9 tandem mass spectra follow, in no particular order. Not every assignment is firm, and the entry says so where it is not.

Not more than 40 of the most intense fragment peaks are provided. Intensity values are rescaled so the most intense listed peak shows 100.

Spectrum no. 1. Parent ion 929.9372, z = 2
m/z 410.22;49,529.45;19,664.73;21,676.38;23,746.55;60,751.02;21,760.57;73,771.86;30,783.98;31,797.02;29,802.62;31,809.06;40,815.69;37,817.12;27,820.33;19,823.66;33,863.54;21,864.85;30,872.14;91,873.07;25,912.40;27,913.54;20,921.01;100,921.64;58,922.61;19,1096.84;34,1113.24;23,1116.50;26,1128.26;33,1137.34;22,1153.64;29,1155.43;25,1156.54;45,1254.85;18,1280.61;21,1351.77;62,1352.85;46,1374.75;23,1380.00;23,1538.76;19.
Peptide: APTAS[+79.9663]PTGPAPASLDAAQR (likely); APT[+79.9663]ASPTGPAPASLDAAQR (long shot)
Positional isomers that this scan does not fully resolve.
Peak assignments for the first candidate: 760.57 y7+, 1096.84 y11+, 1153.64 y12+, 1254.85 y13+, 1351.77 y14+, 676.38 y14++, 751.02 y15-H2O++, 746.55 y16-H3PO4++, 797.02 y17-H3PO4++, 410.22 b5-H3PO4+, 1538.76 b17-H2O+, 921.01 prec-H2O++, 1352.85 y14+ isotope

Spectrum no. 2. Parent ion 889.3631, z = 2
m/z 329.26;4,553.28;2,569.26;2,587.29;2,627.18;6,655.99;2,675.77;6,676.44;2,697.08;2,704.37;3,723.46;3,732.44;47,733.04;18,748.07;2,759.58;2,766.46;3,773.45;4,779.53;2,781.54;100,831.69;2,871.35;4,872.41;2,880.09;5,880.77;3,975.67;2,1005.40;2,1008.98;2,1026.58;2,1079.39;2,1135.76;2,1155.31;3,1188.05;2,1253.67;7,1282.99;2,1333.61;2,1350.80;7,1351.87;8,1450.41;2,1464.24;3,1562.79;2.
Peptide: SEPGGPPYGYGYGS[+79.9663]PGR (near certain)
Cleavages seen: 8 of 16
Peak assignments: 329.26 y3+, 553.28 y5+, 773.45 y7+, 1253.67 y11+, 1350.80 y12+, 704.37 y13++, 733.04 y14++, 781.54 y15++, 732.44 y15-H3PO4++, 1351.87 b14-H3PO4+, 880.77 prec-H2O++

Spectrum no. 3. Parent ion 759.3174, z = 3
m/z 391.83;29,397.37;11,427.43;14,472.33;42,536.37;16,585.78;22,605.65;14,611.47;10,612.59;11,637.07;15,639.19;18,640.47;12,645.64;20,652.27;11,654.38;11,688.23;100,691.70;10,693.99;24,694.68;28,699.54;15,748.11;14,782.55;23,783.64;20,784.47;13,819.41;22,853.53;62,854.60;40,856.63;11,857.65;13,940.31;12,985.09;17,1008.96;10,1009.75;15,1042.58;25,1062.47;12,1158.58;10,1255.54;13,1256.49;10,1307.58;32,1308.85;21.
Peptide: RGEEPAAAASS[+79.9663]PSGAM[+15.9949]AS[+79.9663]PSLR (likely); RGEEPAAAAS[+79.9663]SPSGAM[+15.9949]AS[+79.9663]PSLR (long shot); RGEEPAAAASSPS[+79.9663]GAM[+15.9949]AS[+79.9663]PSLR (long shot); RGEEPAAAASS[+79.9663]PSGAM[+15.9949]ASPS[+79.9663]LR (long shot)
Positional isomers that this scan does not fully resolve.
Peak assignments for the first candidate: 639.19 y5+, 857.65 y7+, 748.11 y14++, 640.47 b6+, 782.55 b8+, 391.83 b8++, 853.53 b9+, 427.43 b9++, 536.37 y11-H3PO4++, 1042.58 b21-H2O++, 472.33 y4+ or b4+

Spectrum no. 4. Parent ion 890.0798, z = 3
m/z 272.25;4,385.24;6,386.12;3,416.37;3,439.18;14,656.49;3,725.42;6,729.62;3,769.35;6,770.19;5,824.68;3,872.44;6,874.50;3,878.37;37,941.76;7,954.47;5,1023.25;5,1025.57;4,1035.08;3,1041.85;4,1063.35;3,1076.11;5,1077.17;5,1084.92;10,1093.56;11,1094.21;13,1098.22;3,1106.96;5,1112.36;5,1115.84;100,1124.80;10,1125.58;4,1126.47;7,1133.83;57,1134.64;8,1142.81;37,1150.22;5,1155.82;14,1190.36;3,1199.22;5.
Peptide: SLALPTGM[+15.9949]PSVLAGGSTSADNTNAS[+79.9663]PR (very likely)
Cleavages seen: 10 of 26
Peak assignments: 439.18 y3+, 725.42 y6+, 954.47 y8+, 1025.57 y9+, 1112.36 y10+, 941.76 y19++, 1094.21 y22++, 1142.81 y23++, 385.24 b4+, 656.49 b14++, 1023.25 b22++, 1115.84 b24++, 1084.92 y22-H2O++, 1093.56 y23-H3PO4++, 769.35 b8-H2O+, 1155.82 a12+

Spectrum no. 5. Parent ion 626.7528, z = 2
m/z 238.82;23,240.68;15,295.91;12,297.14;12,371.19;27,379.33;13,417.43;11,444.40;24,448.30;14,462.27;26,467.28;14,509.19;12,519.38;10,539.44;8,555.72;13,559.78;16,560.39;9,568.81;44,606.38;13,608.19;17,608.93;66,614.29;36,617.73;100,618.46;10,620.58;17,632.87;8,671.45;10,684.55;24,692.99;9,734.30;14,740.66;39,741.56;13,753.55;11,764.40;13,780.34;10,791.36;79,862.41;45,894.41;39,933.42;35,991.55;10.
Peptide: DGFAAGSTS[+79.9663]FGR (toss-up); DGFAAGST[+79.9663]SFGR (long shot); DGFAAGS[+79.9663]TSFGR (long shot)
Positional isomers that this scan does not fully resolve.
Peak assignments for the first candidate: 379.33 y3+, 734.30 y6+, 791.36 y7+, 862.41 y8+, 933.42 y9+, 467.28 y9++, 462.27 b5+, 519.38 b6+, 606.38 b7+, 448.30 y4-H3PO4+, 764.40 y8-H3PO4+, 617.73 prec-H2O++

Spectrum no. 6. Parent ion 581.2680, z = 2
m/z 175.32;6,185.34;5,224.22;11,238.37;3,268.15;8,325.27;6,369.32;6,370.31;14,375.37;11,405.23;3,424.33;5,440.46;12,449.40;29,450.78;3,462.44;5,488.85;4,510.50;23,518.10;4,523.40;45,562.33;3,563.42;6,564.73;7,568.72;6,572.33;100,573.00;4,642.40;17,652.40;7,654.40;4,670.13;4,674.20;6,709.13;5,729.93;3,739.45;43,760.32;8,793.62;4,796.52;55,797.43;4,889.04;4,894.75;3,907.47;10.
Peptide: S[+79.9663]PTGPPGLAER (very likely)
Cleavages seen: 7 of 10
Peak assignments: 175.32 y1+, 375.37 y3+, 642.40 y6+, 739.45 y7+, 370.31 y7++, 796.52 y8+, 449.40 y9++, 674.20 b7+, 440.46 y9-H2O++, 268.15 b3-H3PO4+, 325.27 b4-H3PO4+, 405.23 b4-H2O+, 760.32 b9-H3PO4+, 572.33 prec-H2O++, 797.43 y8+ isotope

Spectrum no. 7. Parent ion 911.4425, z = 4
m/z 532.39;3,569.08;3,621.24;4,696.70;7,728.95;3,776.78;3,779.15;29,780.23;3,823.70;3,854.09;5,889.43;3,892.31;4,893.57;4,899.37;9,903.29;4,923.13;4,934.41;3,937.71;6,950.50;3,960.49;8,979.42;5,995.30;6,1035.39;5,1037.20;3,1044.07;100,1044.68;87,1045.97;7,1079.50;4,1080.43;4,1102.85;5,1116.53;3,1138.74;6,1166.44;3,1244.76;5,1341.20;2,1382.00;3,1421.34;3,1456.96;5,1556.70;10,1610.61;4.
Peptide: IATFVSNVPQEADLAPAPLPGAAAPGAS[+79.9663]AGNLAGM[+15.9949]GDK (toss-up)
Peak assignments: 1116.53 y11+, 1044.07 y23++, 1079.50 y24++, 532.39 b5+, 779.15 b15++, 728.95 y17-H3PO4++, 1610.61 y19-H3PO4+

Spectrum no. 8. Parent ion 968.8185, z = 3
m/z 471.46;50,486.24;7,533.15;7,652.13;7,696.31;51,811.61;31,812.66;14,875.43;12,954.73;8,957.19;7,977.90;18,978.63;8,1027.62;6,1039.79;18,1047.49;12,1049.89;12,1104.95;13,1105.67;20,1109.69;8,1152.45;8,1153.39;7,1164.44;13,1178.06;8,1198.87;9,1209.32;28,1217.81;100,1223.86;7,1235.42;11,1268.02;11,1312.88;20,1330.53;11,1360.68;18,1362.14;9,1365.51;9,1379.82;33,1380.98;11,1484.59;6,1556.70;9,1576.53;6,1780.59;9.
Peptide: SPVFAS[+79.9663]PLVADPVSFSALDLDPGAPQVK (toss-up); S[+79.9663]PVFASPLVADPVSFSALDLDPGAPQVK (toss-up)
Positional isomers that this scan does not fully resolve.
Peak assignments for the first candidate: 471.46 y4+, 696.31 y7+, 811.61 y8+, 1039.79 y10+, 1223.86 y12+, 978.63 b9+, 1049.89 b10+, 1164.44 b11+, 1047.49 b20++, 1217.81 b24++, 1330.53 b26++, 1379.82 b27++, 1109.69 y22-H2O++, 1104.95 b22-H3PO4++, 812.66 y8+ isotope

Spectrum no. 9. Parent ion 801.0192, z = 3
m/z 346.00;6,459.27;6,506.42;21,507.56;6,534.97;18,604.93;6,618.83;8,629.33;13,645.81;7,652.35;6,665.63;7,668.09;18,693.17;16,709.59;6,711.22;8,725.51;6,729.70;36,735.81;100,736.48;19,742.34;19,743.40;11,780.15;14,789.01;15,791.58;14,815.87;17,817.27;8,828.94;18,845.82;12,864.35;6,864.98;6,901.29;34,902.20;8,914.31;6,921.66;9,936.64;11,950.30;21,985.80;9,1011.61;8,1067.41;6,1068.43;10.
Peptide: TS[+79.9663]YAGNARPPS[+79.9663]AGPGGGGGGILGNR (toss-up); TSY[+79.9663]AGNARPPS[+79.9663]AGPGGGGGGILGNR (long shot); T[+79.9663]SYAGNARPPS[+79.9663]AGPGGGGGGILGNR (long shot)
Positional isomers that this scan does not fully resolve.
Peak assignments for the first candidate: 346.00 y3+, 459.27 y4+, 629.33 y6+, 743.40 y8+, 914.31 y11+, 1011.61 y12+, 506.42 y12++, 1068.43 y13+, 534.97 y13++, 828.94 y18++, 864.35 y19++, 921.66 y20++, 950.30 y21++, 985.80 y22++, 901.29 b8+, 604.93 y15-H3PO4++, 780.15 y18-H3PO4++, 815.87 y19-H3PO4++, 936.64 y22-H3PO4++, 742.34 y17-NH3++ or y17-H2O++, 902.20 b8+ isotope

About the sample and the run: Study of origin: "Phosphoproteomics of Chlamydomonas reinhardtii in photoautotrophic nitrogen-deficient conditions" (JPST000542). The peptides result from digestion with trypsin. Mass spectrometer used: LTQ Orbitrap. Fragments were measured at unit resolution, so match them within 0.5 m/z.